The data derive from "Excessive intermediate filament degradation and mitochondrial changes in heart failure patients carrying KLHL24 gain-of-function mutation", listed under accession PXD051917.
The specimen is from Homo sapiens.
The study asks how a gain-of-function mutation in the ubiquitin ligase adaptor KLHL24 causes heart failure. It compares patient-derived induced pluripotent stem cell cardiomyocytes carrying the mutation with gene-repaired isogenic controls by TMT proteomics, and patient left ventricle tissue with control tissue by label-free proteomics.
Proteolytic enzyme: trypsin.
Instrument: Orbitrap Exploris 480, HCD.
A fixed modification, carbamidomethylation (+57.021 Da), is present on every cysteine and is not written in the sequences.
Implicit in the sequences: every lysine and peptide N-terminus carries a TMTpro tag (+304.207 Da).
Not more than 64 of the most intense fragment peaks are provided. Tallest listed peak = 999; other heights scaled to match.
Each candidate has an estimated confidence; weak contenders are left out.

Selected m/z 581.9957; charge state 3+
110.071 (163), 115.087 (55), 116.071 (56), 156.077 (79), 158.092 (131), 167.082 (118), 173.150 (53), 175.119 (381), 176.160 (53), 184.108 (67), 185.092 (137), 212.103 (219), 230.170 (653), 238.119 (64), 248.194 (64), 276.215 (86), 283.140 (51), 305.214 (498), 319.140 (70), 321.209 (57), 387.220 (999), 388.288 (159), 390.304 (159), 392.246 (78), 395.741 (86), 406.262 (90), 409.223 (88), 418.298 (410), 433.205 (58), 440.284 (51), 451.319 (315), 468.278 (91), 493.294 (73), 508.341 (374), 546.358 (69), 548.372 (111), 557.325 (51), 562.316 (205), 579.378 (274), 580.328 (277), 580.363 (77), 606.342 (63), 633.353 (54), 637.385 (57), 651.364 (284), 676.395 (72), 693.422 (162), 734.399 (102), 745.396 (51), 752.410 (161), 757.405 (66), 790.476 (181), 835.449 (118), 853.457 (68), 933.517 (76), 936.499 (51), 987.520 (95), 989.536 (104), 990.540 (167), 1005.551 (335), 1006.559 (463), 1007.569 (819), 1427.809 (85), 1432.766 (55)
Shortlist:
#1 STSATTTPNAGK - very high, 99%
Mods: only the fixed ones; Share of listed intensity explained: 32%; Cleavages seen: 11 of 11; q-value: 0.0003; Protein's organism: Homo sapiens; Precursor neutral mass: 1742.965 Da
Interpreted peaks: 451.319 = y1, 508.341 = y2, 579.378 = y3, 693.422 = y4, 790.476 = y5, 395.741 = y5++, 392.246 = b1, 493.294 = b2, 580.328 = b3, 651.364 = b4, 752.410 = b5, 853.457 = b6, 676.395 = y4-NH3, 562.316 = b3-H2O, 633.353 = b4-H2O, 734.399 = b5-H2O, 835.449 = b6-H2O, 936.499 = b7-H2O, 283.140 = int PNA, 305.214 = whole tag